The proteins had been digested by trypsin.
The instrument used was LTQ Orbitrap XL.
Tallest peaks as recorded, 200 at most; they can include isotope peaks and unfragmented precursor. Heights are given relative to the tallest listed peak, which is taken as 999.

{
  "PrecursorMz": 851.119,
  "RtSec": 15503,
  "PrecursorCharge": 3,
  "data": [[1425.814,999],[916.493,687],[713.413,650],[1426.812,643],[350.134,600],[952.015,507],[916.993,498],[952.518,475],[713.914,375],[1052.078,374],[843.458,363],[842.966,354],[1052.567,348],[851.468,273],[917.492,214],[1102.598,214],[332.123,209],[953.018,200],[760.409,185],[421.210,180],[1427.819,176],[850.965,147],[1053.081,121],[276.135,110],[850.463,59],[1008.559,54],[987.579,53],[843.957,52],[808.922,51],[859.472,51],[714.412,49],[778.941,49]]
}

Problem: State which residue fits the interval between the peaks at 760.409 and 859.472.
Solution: The interval measures 99.063 and matches valine (V), residue mass 99.068.

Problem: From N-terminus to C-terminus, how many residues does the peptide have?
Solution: Residue count: 23.

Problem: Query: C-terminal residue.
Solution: Arginine [R].

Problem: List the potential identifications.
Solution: FSDVSLAFGAMPLLDKVSWQIAR
Confidence: 99%
Could also be: none close

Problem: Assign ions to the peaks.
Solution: y6 = 760.409, y7 = 859.472, y8 = 987.579, y9 = 1102.598, y12 = 1425.814, y12++ = 713.413, y13++ = 778.941, y15++ = 842.966, y16++ = 916.493, y17++ = 952.015, y18++ = 1008.559, y19++ = 1052.078, b3 = 350.134, b3-H2O = 332.123, AFG internal = 276.135, y12++ isotope = 713.914, y12++ 2nd isotope = 714.412, y16++ isotope = 916.993, y16++ 2nd isotope = 917.492, y17++ isotope = 952.518, y17++ 2nd isotope = 953.018, y12 isotope = 1426.812, y12 2nd isotope = 1427.819

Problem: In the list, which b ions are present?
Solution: b3.

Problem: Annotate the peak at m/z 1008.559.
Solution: The peak at m/z 1008.559 is the ion y18++, which here means the last 18 residues (LAFGAMPLLDKVSWQIAR), charge 2+.